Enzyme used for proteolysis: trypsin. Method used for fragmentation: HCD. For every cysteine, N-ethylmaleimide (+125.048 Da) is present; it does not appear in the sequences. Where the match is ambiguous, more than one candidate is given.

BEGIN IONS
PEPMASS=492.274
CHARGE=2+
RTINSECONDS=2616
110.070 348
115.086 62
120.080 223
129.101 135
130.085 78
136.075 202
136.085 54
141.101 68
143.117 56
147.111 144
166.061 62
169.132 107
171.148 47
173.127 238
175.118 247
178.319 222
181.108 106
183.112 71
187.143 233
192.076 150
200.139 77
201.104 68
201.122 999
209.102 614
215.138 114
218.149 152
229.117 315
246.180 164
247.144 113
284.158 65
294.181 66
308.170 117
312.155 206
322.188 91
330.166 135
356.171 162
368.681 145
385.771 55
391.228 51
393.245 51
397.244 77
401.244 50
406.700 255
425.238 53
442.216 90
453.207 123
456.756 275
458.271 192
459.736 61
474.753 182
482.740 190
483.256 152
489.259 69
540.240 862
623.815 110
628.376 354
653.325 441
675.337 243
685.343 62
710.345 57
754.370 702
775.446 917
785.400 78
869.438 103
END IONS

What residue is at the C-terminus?
Arginine (R)

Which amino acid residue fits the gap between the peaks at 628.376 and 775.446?
The gap amounts to 147.070; the matching residue is phenylalanine (F) at residue mass 147.068.

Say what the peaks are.
ion	m/z
y1	175.118
y4	458.271
y6	628.376
y7	775.446
y8 2+	456.756
b2	209.102
b3	356.171
a2	181.108
int PSV	284.158
int LPSV	397.244
Imm-H	110.070
Imm-F	120.080

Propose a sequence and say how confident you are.
AHFGLPSVR - highly likely, 95%
Probable co-eluting peptide: DLTISYDR/2 at m/z 491.74, with b2 229.117, b3 330.166, y3 453.207, y4 540.240, y5 653.325, y6 754.370